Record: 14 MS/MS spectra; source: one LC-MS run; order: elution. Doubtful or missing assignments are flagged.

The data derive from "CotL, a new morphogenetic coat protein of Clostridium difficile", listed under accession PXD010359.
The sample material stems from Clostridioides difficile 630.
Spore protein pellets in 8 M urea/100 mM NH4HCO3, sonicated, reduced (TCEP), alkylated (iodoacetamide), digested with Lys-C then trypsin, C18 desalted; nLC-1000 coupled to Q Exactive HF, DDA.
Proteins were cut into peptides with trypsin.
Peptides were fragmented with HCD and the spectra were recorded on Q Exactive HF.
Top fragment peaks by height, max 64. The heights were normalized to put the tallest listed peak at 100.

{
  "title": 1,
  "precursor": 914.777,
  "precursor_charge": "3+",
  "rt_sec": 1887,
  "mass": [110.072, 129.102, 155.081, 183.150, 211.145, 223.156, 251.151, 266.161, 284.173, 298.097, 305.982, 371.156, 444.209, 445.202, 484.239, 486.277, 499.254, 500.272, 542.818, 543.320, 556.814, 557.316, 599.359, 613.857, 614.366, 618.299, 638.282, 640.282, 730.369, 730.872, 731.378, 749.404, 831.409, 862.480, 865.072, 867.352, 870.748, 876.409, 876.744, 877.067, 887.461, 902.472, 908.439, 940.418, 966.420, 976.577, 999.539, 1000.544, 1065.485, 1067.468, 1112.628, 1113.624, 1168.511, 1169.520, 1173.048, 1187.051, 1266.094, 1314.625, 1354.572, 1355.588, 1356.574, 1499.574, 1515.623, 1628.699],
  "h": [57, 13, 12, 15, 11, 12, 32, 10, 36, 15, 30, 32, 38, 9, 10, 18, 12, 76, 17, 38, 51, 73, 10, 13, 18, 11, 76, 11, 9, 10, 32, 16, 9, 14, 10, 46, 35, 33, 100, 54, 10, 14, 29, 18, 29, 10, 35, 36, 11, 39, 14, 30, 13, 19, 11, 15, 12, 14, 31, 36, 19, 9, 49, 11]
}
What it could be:
- IPGTDKHIHLIC[+57.0215]GETTVNDGHC[+57.0215]HK via the M+3 peak, almost certain
Peak labels:
- immonium H, 110.072
- y1-H2O, 129.102
- internal PG, 155.081
- a2, 183.150
- b2, 211.145
- internal HI-CO, 223.156
- internal HI, 251.151
- y2-H2O, 266.161
- y2, 284.173
- internal HC[+57.0215], 298.097
- internal PGTD, 371.156
- y3, 444.209
- b5, 484.239
- internal PGTDK, 499.254
- b9++, 500.272
- b10++, 556.814
- b10++ isotope, 557.316
- y5, 638.282
- y11-H2O++, 640.282
- b7-H2O, 731.378
- b7, 749.404
- b8, 862.480
- y7, 867.352
- b16++, 887.461
- y8, 966.420
- b9, 999.539
- b9 isotope, 1000.544
- y9, 1067.468
- b10, 1112.628
- b10 isotope, 1113.624
- y10, 1168.511
- y10 isotope, 1169.520
- y12, 1354.572

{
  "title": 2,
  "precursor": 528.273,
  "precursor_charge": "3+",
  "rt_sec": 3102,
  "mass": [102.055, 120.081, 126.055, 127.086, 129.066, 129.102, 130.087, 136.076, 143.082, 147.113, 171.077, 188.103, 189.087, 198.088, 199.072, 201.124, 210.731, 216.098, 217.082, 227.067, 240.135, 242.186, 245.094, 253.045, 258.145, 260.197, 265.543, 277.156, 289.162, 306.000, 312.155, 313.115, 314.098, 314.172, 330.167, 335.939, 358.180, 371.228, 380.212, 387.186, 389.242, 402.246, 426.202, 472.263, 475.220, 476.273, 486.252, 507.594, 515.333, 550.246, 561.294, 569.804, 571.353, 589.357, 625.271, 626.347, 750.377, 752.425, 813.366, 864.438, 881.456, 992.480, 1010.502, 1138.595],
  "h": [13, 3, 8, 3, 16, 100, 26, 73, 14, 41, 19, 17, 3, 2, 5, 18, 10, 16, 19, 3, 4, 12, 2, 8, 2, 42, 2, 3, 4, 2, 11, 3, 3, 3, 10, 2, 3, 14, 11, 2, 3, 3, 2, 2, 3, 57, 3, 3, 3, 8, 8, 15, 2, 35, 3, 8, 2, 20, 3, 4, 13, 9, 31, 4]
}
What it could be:
- NTDIKEEYLSEIK via the M+1 peak, almost certain
Peak labels:
- immonium E, 102.055
- y1-H2O, 129.102
- y1-NH3, 130.087
- immonium Y, 136.076
- y1, 147.113
- a2, 188.103
- internal TD-CO, 189.087
- b2-H2O, 198.088
- b2-NH3, 199.072
- internal LS, 201.124
- b2, 216.098
- internal TD, 217.082
- internal KE-H2O, 240.135
- y2-H2O, 242.186
- internal KE, 258.145
- y2, 260.197
- internal YL, 277.156
- internal TDI-H2O, 312.155
- b3-H2O, 313.115
- b3-NH3, 314.098
- internal TDI, 330.167
- y3-H2O, 371.228
- internal KEE, 387.186
- y3, 389.242
- b4-H2O, 426.202
- y4, 476.273
- y9-NH3++, 561.294
- y9++, 569.804
- y5-H2O, 571.353
- y5, 589.357
- y10++, 626.347
- y6, 752.425
- b7-NH3, 813.366
- y7-NH3, 864.438
- y7, 881.456
- y8, 1010.502
- y9, 1138.595

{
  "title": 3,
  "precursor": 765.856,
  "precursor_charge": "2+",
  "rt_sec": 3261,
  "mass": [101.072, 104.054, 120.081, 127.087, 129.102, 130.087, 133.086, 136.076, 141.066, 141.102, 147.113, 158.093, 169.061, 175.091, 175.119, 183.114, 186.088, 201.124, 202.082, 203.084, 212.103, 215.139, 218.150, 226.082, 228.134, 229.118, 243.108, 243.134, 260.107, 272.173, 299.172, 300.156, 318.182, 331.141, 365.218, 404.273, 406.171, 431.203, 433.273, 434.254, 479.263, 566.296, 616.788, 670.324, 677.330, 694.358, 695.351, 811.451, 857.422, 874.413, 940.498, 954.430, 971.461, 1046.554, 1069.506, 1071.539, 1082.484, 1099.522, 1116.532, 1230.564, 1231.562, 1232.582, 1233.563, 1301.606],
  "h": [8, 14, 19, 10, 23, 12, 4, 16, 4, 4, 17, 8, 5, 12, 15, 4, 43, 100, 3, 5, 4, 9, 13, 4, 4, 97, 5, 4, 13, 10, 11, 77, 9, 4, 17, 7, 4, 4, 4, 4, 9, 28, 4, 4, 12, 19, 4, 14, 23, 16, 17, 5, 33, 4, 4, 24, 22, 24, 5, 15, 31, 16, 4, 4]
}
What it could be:
- DLAMQNYQSNFAK via the M+1 peak, almost certain
Peak labels:
- immonium Q, 101.072
- immonium M, 104.054
- immonium F, 120.081
- y1-H2O, 129.102
- y1-NH3, 130.087
- immonium Y, 136.076
- y1, 147.113
- internal AM-CO, 175.091
- a2, 201.124
- internal SN, 202.082
- internal AM, 203.084
- y2, 218.150
- b2, 229.118
- internal QN, 243.108
- internal MQ, 260.107
- b3, 300.156
- y3, 365.218
- internal QNY, 406.171
- b4, 431.203
- y4, 479.263
- y5, 566.296
- y6-NH3, 677.330
- y6, 694.358
- y7, 857.422
- y8-NH3, 954.430
- y8, 971.461
- y9-NH3, 1082.484
- y9, 1099.522
- y10, 1230.564
- y10 isotope, 1231.562
- y11, 1301.606

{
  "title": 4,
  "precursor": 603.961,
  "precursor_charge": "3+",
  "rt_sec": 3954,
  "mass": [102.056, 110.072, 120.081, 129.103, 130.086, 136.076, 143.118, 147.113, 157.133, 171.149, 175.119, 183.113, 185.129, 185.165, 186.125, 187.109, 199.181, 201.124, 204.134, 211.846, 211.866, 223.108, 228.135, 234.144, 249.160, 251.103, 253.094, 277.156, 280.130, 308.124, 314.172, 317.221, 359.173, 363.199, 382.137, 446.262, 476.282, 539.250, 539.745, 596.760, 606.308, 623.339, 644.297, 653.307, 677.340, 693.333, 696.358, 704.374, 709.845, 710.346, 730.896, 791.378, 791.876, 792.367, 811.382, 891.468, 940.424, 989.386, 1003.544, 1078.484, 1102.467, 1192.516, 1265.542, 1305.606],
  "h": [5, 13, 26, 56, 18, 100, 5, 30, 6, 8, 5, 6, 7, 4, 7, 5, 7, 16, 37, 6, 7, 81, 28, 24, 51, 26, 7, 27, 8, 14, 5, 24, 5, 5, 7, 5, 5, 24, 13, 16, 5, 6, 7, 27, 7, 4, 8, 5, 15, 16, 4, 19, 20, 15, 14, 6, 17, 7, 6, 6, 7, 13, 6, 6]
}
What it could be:
- GGIYILDHEDSYELGK via the M+1 peak, almost certain
Peak labels:
- immonium E, 102.056
- immonium H, 110.072
- y1-H2O, 129.103
- y1-NH3, 130.086
- immonium Y, 136.076
- y1, 147.113
- y2-H2O, 186.125
- y2-NH3, 187.109
- y2, 204.134
- internal SY-CO, 223.108
- b3, 228.135
- internal IY-CO, 249.160
- internal SY, 251.103
- internal DH, 253.094
- internal IY, 277.156
- y3, 317.221
- internal DHE, 382.137
- y4, 446.262
- y9++, 539.250
- y10++, 596.760
- y11-H2O++, 644.297
- y11++, 653.307
- y6, 696.358
- y12++, 709.845
- y12++ isotope, 710.346
- y13++, 791.378
- y13++ isotope, 791.876
- y7, 811.382
- y8, 940.424
- y10, 1192.516
- y11, 1305.606

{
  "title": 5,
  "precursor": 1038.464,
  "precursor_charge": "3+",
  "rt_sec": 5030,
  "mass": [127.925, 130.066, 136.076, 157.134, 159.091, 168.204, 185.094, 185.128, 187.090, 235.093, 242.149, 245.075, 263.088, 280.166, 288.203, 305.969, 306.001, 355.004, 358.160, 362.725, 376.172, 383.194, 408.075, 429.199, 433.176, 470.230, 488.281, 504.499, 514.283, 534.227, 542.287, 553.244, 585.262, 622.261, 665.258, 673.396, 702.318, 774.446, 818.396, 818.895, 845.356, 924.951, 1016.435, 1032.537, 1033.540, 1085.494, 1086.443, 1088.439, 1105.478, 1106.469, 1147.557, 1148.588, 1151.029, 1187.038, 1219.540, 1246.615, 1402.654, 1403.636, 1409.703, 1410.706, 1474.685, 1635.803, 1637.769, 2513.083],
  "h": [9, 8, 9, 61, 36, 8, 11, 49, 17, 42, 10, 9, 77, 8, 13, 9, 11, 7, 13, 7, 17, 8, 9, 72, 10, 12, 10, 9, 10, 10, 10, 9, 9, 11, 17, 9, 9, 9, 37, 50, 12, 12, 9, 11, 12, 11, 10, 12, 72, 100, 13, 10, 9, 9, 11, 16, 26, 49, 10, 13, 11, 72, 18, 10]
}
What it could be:
- MMIANATGC[+57.0215]SSIWGASAPSIPYTC[+57.0215]N[+0.9840]HEGK via the M+1 peak, more likely than not
- MMIANATGC[+57.0215]SSIWGASAPSIPYTC[+57.0215]NHEGK via the M+2 peak, less likely
A deamidated peptide is hard to tell from a heavier isotope of the unmodified one.
Peak labels for the first candidate:
- immonium Y, 136.076
- immonium W, 159.091
- a2, 235.093
- b2-H2O, 245.075
- b2, 263.088
- b3-H2O, 358.160
- b3, 376.172
- b4-H2O, 429.199
- y4, 470.230
- y5, 585.262
- y12++, 702.318
- y9-H2O, 1088.439
- y9, 1106.469
- y10, 1219.540
- y12, 1403.636

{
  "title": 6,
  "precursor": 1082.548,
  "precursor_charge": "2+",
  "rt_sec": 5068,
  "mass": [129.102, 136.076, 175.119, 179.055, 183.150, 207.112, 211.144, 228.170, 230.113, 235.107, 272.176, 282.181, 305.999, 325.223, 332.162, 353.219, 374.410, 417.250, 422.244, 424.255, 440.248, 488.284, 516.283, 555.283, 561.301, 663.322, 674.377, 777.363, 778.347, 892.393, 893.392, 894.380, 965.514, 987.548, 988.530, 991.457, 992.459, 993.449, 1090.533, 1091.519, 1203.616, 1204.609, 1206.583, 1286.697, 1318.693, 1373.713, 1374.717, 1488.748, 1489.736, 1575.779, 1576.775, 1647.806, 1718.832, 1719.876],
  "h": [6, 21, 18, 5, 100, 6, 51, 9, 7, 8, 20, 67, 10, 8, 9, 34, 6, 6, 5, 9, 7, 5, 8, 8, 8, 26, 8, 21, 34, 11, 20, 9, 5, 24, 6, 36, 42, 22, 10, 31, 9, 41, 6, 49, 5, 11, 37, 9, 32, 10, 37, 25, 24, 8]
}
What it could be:
- YAPIAASNGILVVDN[+0.9840]SSQWR via the M+2 peak, more likely than not
- YAPIAASN[+0.9840]GILVVDNSSQWR via the M+2 peak, less likely
Peak labels for the first candidate:
- immonium Y, 136.076
- y1, 175.119
- a2, 207.112
- internal AAS, 230.113
- b2, 235.107
- internal API, 282.181
- b3, 332.162
- internal APIA, 353.219
- internal PIAAS, 440.248
- a5, 488.284
- b5, 516.283
- y5, 663.322
- y6, 778.347
- y7, 893.392
- y8, 992.459
- y9, 1091.519
- y10, 1204.609
- y12, 1374.717
- y13, 1488.748
- y14, 1575.779
- y14 isotope, 1576.775

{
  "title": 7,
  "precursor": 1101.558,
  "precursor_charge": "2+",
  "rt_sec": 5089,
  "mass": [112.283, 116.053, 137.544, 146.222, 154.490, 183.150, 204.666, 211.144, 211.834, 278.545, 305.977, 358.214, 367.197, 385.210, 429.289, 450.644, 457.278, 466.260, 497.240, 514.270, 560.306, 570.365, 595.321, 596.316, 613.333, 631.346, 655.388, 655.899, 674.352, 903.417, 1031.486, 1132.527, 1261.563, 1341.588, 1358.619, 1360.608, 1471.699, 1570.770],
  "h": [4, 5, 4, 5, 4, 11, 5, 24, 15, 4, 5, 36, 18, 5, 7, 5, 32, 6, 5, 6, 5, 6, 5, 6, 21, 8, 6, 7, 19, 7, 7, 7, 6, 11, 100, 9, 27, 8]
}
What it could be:
- VSSPLFVLPETGANDNLNGEK via the M+1 peak, highly likely
Peak labels:
- internal PL-CO, 183.150
- internal PL, 211.144
- internal PLF, 358.214
- internal SSPL, 385.210
- internal PLFV, 457.278
- b5-H2O, 466.260
- y5, 560.306
- internal PLFVL, 570.365
- b6-H2O, 613.333
- b6, 631.346
- y6, 674.352
- y8, 903.417
- y10, 1031.486
- y11, 1132.527
- y12, 1261.563
- y13-NH3, 1341.588
- y13, 1358.619
- y14, 1471.699
- y15, 1570.770

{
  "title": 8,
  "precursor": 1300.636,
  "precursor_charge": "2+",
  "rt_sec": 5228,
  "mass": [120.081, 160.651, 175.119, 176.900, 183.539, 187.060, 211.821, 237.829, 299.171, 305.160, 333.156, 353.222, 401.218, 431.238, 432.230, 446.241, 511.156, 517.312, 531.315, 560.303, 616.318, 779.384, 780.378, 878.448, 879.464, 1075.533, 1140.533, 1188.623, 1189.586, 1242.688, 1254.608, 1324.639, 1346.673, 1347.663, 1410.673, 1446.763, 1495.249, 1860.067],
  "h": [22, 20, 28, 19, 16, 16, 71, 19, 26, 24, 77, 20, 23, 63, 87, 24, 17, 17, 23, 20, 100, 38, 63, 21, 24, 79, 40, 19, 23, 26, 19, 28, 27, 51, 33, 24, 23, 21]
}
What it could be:
- IGGAFVQAESEVSAINM[+15.9949]VYGGAGAGAR via the M+2 peak, highly likely
Peak labels:
- immonium F, 120.081
- y1, 175.119
- b4, 299.171
- internal GGAF, 333.156
- y5, 431.238
- b5, 446.241
- y8, 616.318
- y9, 779.384
- y10, 878.448
- y12-CH4SO, 1075.533
- y13-CH4SO, 1188.623
- b14, 1346.673
- y15, 1410.673

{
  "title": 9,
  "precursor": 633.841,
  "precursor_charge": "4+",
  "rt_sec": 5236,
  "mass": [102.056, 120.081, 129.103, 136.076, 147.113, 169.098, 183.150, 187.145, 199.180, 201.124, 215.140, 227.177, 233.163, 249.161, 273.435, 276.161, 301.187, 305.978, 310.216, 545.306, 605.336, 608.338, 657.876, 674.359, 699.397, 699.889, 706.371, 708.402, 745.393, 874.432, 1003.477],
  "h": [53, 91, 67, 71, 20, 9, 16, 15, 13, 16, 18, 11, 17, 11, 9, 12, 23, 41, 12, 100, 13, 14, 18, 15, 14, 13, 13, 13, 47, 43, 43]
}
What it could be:
- KAYELTGNKPIVTIEEAEPFGPK via the M+1 peak, almost certain
Peak labels:
- immonium E, 102.056
- immonium F, 120.081
- y1-H2O, 129.103
- immonium Y, 136.076
- y1, 147.113
- internal LT-CO, 187.145
- internal VT, 201.124
- internal LT, 215.140
- y3, 301.187
- internal PIV, 310.216
- y5, 545.306
- b5, 605.336
- b11++, 608.338
- b12++, 657.876
- y6, 674.359
- b13-H2O++, 699.397
- b13-NH3++, 699.889
- b6, 706.371
- b13++, 708.402
- y7, 745.393
- y8, 874.432
- y9, 1003.477

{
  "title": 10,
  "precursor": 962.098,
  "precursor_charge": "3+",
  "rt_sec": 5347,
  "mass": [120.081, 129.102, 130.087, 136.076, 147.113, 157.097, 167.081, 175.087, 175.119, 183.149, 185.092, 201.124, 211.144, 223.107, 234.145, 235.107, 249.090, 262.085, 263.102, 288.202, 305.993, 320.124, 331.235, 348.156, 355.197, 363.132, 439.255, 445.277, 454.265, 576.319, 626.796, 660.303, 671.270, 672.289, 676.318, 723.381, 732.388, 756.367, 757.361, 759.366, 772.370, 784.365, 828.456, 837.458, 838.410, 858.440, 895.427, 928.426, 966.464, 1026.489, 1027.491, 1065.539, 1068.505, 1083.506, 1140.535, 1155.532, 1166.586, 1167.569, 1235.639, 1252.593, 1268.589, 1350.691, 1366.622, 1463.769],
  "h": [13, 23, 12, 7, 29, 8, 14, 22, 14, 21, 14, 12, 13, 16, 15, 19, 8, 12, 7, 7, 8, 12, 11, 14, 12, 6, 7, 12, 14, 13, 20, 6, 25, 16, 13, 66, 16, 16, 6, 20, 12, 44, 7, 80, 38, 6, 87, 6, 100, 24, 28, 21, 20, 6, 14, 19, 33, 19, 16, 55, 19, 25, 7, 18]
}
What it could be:
- DFGVDHIIEGGQTM[+15.9949]N[+0.9840]PSTEDFMNAIK via the M+1 peak, about even
- DFGVDHIIEGGQTM[+15.9949]NPSTEDFMNAIK via the M+2 peak, less likely
- DFGVDHIIEGGQ[+0.9840]TM[+15.9949]NPSTEDFMNAIK via the M+1 peak, less likely
A deamidated peptide is hard to tell from a heavier isotope of the unmodified one.
Peak labels for the first candidate:
- immonium F, 120.081
- y1-H2O, 129.102
- y1-NH3, 130.087
- y1, 147.113
- a2, 235.107
- b2, 263.102
- b3, 320.124
- y3, 331.235
- y4, 445.277
- y5, 576.319
- y11++, 626.796
- b6, 671.270
- b13-H2O++, 676.318
- y6, 723.381
- a7, 756.367
- b7, 784.365
- y7, 838.410
- b9, 1026.489
- b9 isotope, 1027.491
- y9, 1068.505
- b10, 1083.506
- b11, 1140.535
- y10, 1155.532
- y11, 1252.593
- b12, 1268.589

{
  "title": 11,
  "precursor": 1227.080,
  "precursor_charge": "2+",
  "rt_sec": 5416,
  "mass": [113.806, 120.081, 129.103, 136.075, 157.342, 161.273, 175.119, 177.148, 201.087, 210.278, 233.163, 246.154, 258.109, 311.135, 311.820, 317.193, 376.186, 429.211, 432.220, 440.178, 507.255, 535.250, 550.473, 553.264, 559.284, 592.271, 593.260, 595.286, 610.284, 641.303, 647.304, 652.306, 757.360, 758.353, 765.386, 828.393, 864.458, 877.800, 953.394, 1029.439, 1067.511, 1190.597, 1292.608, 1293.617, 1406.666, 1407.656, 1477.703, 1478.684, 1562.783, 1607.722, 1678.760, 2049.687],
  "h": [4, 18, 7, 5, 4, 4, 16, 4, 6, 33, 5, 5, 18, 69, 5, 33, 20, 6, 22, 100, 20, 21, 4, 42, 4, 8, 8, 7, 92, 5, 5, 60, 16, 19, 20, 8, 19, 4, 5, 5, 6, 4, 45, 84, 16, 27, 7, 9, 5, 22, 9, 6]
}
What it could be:
- QAQELGFAEAN[+0.9840]PESDVLGYDAAR via the M+1 peak, more likely than not
- QAQELGFAEANPESDVLGYDAAR via the M+2 peak, less likely
A deamidated peptide is hard to tell from a heavier isotope of the unmodified one.
Peak labels for the first candidate:
- immonium F, 120.081
- immonium Y, 136.075
- y1, 175.119
- internal AE, 201.087
- y2, 246.154
- internal QE, 258.109
- b3-NH3, 311.135
- y3, 317.193
- y4, 432.220
- b4-NH3, 440.178
- b5-NH3, 553.264
- y5, 595.286
- b6-NH3, 610.284
- y6, 652.306
- b7-NH3, 757.360
- y7, 765.386
- b8-NH3, 828.393
- y8, 864.458
- y12, 1292.608
- y12 isotope, 1293.617
- y13, 1407.656
- y14, 1478.684
- y15, 1607.722
- y16, 1678.760

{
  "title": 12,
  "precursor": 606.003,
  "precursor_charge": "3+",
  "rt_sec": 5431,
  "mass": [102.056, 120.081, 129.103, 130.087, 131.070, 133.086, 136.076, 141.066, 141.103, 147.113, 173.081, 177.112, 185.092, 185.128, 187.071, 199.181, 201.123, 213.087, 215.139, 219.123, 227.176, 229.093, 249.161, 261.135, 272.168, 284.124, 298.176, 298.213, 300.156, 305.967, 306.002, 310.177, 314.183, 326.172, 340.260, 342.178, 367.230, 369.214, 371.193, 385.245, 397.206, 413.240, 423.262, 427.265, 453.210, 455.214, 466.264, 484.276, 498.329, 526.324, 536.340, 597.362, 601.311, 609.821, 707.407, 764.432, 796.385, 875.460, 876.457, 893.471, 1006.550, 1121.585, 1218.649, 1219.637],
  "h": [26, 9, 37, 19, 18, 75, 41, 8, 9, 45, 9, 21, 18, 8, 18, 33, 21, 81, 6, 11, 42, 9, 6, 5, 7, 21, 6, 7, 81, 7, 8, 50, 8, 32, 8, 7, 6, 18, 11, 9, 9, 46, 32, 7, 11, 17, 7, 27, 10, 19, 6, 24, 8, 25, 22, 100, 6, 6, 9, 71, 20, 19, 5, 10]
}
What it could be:
- ADILLAPDIEGGNILYK via the M+1 peak, almost certain
Peak labels:
- immonium E, 102.056
- y1-H2O, 129.103
- y1-NH3, 130.087
- immonium Y, 136.076
- y1, 147.113
- internal PD-CO, 185.092
- internal LA, 185.128
- b2, 187.071
- internal IL-CO, 199.181
- internal PD, 213.087
- internal IL, 227.176
- internal GGN, 229.093
- internal APD, 284.124
- internal LLA, 298.213
- b3, 300.156
- y2, 310.177
- internal PDI, 326.172
- internal ILL, 340.260
- internal GGNI, 342.178
- a4, 385.245
- internal LAPD, 397.206
- b4, 413.240
- y3, 423.262
- internal PDIE, 455.214
- a5, 498.329
- b5, 526.324
- y4, 536.340
- b6, 597.362
- y11-NH3++, 601.311
- y11++, 609.821
- y6, 707.407
- y7, 764.432
- y8-H2O, 875.460
- y8-NH3, 876.457
- y8, 893.471
- y9, 1006.550
- y10, 1121.585
- y11, 1218.649

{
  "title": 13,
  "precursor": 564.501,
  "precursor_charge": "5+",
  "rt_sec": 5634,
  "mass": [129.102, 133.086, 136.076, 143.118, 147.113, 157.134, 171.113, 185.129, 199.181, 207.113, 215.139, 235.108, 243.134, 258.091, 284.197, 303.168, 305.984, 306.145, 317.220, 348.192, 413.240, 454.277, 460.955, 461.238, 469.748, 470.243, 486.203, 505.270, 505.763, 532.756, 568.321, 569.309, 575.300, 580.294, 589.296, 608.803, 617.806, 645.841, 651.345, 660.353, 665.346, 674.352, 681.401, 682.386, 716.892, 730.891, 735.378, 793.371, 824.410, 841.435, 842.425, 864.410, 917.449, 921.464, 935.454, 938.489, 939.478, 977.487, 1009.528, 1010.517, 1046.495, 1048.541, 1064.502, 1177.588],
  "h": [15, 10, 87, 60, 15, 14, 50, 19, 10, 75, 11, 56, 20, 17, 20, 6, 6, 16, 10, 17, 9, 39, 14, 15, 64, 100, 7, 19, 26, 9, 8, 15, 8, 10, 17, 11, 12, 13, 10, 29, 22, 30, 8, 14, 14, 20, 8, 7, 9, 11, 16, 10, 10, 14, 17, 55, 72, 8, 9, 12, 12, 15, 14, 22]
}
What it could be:
- AVLEAEKHDGPSLIIAYAPC[+57.0215]INHGLK via the M+2 peak, about even
- AVIEAEKHDGPSLIIAYAPC[+57.0215]INHGLK via the M+2 peak, about even
The I/L forms fit the peaks equally well.
Peak labels for the first candidate:
- y1-H2O, 129.102
- immonium Y, 136.076
- a2, 143.118
- y1, 147.113
- internal IA-CO, 157.134
- b2, 171.113
- internal IA, 185.129
- internal AY-CO, 207.113
- internal LE-CO, 215.139
- internal AY, 235.108
- internal LE, 243.134
- internal PC[+57.0215], 258.091
- b3, 284.197
- internal AYA, 306.145
- y3, 317.220
- internal IAY, 348.192
- b4, 413.240
- y4, 454.277
- y8-NH3++, 461.238
- y8++, 469.748
- y9++, 505.270
- y5, 568.321
- b12-H2O++, 608.803
- b12++, 617.806
- b13-H2O++, 665.346
- b13++, 674.352
- y6, 681.401
- b14++, 730.891
- y7-NH3, 824.410
- y7, 841.435
- y8-NH3, 921.464
- y8, 938.489
- y9, 1009.528

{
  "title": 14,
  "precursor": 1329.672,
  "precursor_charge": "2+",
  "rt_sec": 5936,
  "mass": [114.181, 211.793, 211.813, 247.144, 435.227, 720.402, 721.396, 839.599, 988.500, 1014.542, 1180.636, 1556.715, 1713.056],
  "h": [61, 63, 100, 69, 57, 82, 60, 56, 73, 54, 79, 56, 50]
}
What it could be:
- VFIDEGDVILC[+57.0215]ESPSYIGAINAFK via the M+1 peak, about even
Peak labels:
- b2, 247.144
- y7, 720.402
- b9, 988.500
- y11, 1180.636